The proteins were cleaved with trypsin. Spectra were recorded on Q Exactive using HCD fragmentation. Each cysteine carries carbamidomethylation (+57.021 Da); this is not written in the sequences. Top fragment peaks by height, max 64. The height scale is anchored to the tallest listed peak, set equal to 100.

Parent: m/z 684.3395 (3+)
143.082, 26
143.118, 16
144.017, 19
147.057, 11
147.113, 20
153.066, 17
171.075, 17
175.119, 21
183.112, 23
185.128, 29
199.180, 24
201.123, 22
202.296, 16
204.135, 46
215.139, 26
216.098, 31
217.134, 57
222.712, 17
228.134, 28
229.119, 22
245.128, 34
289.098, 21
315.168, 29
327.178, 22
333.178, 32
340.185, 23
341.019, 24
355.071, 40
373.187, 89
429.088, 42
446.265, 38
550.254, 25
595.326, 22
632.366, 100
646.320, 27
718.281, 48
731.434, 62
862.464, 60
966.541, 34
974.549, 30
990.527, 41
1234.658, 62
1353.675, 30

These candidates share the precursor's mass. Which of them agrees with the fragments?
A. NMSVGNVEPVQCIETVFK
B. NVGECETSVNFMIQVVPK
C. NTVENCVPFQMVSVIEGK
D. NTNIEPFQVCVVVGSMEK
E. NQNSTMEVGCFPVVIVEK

Pick C, NTVENCVPFQMVSVIEGK. The matched b and y ions number 1 for A, 1 for B, 12 for C, 2 for D and 1 for E.

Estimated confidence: 0.99
Assignments: 147.113 -> y1, 204.135 -> y2, 333.178 -> y3, 446.265 -> y4, 632.366 -> y6, 731.434 -> y7, 862.464 -> y8, 990.527 -> y9, 1234.658 -> y11, 646.320 -> y17+++, 216.098 -> b2, 315.168 -> b3, 718.281 -> b6, 183.112 -> int TV-H2O, 201.123 -> int TV, 217.134 -> int PF-CO, 229.119 -> int VE, 245.128 -> int PF, 373.187 -> int PFQ